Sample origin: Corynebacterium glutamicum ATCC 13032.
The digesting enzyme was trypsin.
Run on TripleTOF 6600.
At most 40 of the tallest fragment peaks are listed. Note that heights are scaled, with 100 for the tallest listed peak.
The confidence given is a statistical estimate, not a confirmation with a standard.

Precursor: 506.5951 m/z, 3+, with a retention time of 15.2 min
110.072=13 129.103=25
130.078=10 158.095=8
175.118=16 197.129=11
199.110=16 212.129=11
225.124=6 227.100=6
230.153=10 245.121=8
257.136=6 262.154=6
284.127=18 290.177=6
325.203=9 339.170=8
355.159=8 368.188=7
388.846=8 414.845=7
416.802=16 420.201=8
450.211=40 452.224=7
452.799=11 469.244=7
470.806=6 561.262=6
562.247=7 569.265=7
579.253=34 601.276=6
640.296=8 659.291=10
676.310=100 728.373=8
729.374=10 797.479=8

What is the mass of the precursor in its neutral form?
Taking the proton mass 1.00728 off the m/z and then multiplying by 3 gives 1516.763 Da.

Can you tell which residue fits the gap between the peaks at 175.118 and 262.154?
With a residue mass of 87.032, serine (S) matches the gap of 87.036.

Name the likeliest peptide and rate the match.
TKKNEQLPEGMSR
ID confidence: 99%

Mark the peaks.
158.095 → y1-NH3
175.118 → y1
230.153 → b2
245.121 → y2-NH3
262.154 → y2
284.127 → int. PEG
450.211 → y4
579.253 → y5
659.291 → y6-NH3
676.310 → y6

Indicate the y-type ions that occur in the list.
y1, y2, y4, y5 and y6.

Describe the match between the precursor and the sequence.
That is an error of -2.2 ppm, since the calculated m/z is 506.5962.

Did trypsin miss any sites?
Yes; the enzyme missed 2, after K2 and K3.